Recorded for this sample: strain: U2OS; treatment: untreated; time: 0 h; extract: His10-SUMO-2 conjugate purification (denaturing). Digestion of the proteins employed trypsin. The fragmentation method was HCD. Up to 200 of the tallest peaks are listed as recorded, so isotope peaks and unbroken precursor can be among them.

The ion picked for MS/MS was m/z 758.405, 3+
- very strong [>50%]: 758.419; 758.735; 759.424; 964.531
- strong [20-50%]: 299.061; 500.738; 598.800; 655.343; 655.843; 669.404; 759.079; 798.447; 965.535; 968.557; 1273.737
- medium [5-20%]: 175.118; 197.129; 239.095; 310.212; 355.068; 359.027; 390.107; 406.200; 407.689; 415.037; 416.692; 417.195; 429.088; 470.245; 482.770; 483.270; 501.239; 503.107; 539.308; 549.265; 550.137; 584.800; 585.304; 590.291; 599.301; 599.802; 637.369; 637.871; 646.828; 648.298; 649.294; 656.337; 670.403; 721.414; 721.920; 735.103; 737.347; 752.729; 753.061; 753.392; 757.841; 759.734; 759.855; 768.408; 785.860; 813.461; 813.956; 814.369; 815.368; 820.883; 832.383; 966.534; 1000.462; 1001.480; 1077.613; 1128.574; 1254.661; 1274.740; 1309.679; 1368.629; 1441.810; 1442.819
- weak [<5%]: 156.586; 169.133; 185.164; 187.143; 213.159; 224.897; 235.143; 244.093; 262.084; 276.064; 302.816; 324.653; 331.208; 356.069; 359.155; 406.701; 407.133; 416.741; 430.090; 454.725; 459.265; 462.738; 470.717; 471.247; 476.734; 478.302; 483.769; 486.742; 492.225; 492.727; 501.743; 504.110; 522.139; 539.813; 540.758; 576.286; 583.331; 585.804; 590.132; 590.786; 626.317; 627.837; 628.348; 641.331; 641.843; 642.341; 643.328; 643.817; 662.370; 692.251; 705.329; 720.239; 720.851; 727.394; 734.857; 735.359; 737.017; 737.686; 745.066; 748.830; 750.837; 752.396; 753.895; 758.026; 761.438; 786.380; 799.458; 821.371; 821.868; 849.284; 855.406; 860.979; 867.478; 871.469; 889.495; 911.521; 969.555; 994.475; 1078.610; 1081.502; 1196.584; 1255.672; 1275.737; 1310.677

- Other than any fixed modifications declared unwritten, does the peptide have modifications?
  Yes, the peptide is modified: carbamylation on the N-terminus.

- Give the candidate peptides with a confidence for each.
  * (carb)-RHSSHPSPAPVLPVNALGHTR, firm, 99%

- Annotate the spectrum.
  m/z 964.531: y(9)
m/z 965.535: y(9) isotope
m/z 655.343: b(12)(2+)
m/z 500.738: b(9)(2+)
m/z 655.843: b(12)(2+) isotope
m/z 598.800: b(11)(2+)
m/z 1273.737: y(12)
m/z 599.301: b(11)(2+) isotope
m/z 648.298: b(5)
m/z 482.770: y(9)(2+)
m/z 501.239: b(9)(2+) isotope
m/z 637.369: y(12)(2+)
m/z 1274.740: y(12) isotope
m/z 752.729: precursor-NH3(3+)
m/z 416.692: b(7)(2+)
m/z 1000.462: b(9)
m/z 1077.613: y(10)
m/z 406.200: b(3)-H2O
m/z 966.534: y(9) 2nd isotope
m/z 813.956: y(16)(2+) isotope
m/z 721.414: y(14)(2+)
m/z 753.392: precursor-NH3(3+) 2nd isotope
m/z 539.308: y(10)(2+)
m/z 768.408: y(7)
m/z 1309.679: b(12)
m/z 637.871: y(12)(2+) isotope
m/z 753.061: precursor-NH3(3+) isotope
m/z 721.920: y(14)(2+) isotope
m/z 483.270: y(9)(2+) isotope
m/z 599.802: b(11)(2+) 2nd isotope
m/z 590.291: b(11)-NH3(2+)
m/z 197.129: int PV
m/z 646.828: b(12)-NH3(2+)
m/z 814.369: b(7)-H2O
m/z 417.195: b(7)(2+) isotope
m/z 175.118: y(1)
m/z 832.383: b(7)
m/z 549.265: b(10)(2+)
m/z 1442.819: y(14) isotope
m/z 815.368: b(7)-H2O isotope
m/z 470.245: y(4)
m/z 407.689: b(7)-H2O(2+)
m/z 813.461: y(16)(2+)
m/z 310.212: int PVL
m/z 1441.810: y(14)
m/z 1078.610: y(10) isotope
m/z 539.813: y(10)(2+) isotope
m/z 1310.677: b(12) isotope
m/z 501.743: b(9)(2+) 2nd isotope
m/z 483.769: y(9)(2+) 2nd isotope
m/z 1275.737: y(12) 2nd isotope
m/z 324.653: b(5)(2+)
m/z 478.302: int PAPVL
m/z 213.159: int VL
m/z 867.478: y(8)
m/z 492.727: b(9)-NH3(2+) isotope
m/z 169.133: int PV-CO
m/z 471.247: y(4) isotope
m/z 583.331: y(5)
m/z 1196.584: b(11)
m/z 752.396: precursor-H2O(3+)
m/z 492.225: b(9)-NH3(2+)
m/z 185.164: int VL-CO
m/z 540.758: b(10)-NH3(2+)

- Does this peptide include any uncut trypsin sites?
  1 missed: after R1.

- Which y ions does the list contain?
  y1, y4, y5, y7, y8, y9, y10, y12, y14 and y16.

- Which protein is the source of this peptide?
  Autism susceptibility gene 2 protein (AUTS2, Q8WXX7), residues 850 to 870.